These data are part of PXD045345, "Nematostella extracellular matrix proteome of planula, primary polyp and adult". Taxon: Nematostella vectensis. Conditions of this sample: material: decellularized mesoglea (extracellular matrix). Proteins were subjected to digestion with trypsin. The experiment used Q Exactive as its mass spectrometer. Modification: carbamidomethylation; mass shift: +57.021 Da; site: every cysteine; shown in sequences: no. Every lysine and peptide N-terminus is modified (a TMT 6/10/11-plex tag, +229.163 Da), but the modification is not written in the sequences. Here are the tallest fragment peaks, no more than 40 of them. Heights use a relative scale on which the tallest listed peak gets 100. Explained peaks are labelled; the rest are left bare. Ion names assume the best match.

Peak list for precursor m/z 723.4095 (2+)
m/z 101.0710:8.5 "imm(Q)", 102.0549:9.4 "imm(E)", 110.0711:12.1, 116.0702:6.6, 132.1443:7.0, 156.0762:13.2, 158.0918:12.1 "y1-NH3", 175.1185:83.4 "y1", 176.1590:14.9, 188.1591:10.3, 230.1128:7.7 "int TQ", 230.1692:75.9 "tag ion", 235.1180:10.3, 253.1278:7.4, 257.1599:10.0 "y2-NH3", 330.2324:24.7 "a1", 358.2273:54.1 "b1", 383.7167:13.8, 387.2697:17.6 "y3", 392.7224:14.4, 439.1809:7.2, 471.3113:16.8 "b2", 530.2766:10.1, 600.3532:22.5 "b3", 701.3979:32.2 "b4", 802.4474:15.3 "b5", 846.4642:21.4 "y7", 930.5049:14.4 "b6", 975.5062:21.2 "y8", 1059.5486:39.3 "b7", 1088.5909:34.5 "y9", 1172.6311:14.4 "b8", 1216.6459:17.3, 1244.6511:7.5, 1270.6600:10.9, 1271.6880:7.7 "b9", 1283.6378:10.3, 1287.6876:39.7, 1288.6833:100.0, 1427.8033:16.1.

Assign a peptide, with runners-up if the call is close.
1. QIETTQELVR, 0.99

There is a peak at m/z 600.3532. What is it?
m/z 600.3532 is labelled b3, which refers to the first 3 residues (QIE), charge 1+.

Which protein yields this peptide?
U5 small nuclear ribonucleoprotein 200 kDa helicase (NEMVEDRAFT_v1g158557, A7RH22), residues 638 to 647.

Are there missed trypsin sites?
Missed cleavages: none.

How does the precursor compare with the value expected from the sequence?
That is an error of -3.0 ppm, since the calculated m/z is 723.4117.